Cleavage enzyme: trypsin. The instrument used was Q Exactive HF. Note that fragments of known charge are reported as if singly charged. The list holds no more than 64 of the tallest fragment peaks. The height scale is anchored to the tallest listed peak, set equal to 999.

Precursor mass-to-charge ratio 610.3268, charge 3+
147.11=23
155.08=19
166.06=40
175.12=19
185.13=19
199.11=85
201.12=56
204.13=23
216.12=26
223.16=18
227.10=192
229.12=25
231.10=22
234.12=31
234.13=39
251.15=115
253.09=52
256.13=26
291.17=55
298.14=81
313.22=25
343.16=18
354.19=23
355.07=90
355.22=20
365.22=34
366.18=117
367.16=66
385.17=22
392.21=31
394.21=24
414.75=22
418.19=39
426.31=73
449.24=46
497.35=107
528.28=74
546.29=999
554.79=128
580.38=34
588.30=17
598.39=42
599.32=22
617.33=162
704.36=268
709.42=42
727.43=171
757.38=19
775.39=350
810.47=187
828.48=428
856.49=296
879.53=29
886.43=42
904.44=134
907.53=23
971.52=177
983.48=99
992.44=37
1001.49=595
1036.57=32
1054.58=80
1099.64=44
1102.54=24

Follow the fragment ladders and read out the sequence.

A neutral mass of 1827.959 Da follows from the precursor at m/z 610.3268 with charge 3+.

Reading from the C-terminal end, the y series starts at water plus a proton (19.018):
y1 147.11: +128.09 = K
y2 204.13: +57.02 = G
y3 291.17: +87.04 = S
y4 392.21: +101.04 = T
y5 449.24: +57.03 = G
y6 546.29: +97.05 = P
y7 617.33: +71.04 = A
y8 704.36: +87.03 = S
y9 775.39: +71.03 = A
y10 904.44: +129.05 = E
y11 1001.49: +97.05 = P
y12 1102.54: +101.05 = T
From the final y ion to the full peptide (MH+): 726.43 = a stretch that the mass alone does not identify

b series, read from the N-terminus, beginning at a proton (1.007):
b(n) 313.22: +312.21 = tentatively R + R
b(n) 426.31: +113.09 = L/I
b(n) 497.35: +71.04 = A
b(n) 598.39: +101.04 = T
b(n) 727.43: +129.04 = E
b(n) 828.48: +101.05 = T
b(n) 1054.58: +226.10 = a mass that would fit E + P

Sequence with mass gaps: {312.21}LATETPEASAPGTSGK. L stands for leucine or isoleucine, which have the same mass.

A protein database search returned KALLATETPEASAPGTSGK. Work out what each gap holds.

KAL weighs 312.216, for the gap of 312.21.
Peptide mass: 1827.958 Da (calculated).

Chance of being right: 99%
Fragment ions:
546.29  y6+
1001.49  y11+
828.48  b8+
775.39  y9+
704.36  y8+
227.10  internal PE
810.47  b8-H2O+
727.43  b7+
617.33  y7+
904.44  y10+
497.35  b5+
983.48  y11-H2O+
199.11  internal TP
298.14  internal PEA
1054.58  b10+
528.28  y6-H2O+
426.31  b4+
291.17  y3+
449.24  y5+
598.39  b6+
886.43  y10-H2O+
709.42  b7-H2O+
580.38  b6-H2O+
1036.57  b10-H2O+
392.21  y4+
256.13  internal SAP
313.22  b3+
1102.54  y12+
907.53  b9-H2O+
204.13  y2+
147.11  y1+
385.17  internal PEAS
599.32  y7-H2O+
414.75  b8++
231.10  internal TE
355.22  b7-H2O++
155.08  internal PG
185.13  internal AL
757.38  y9-H2O+
343.16  internal PGTS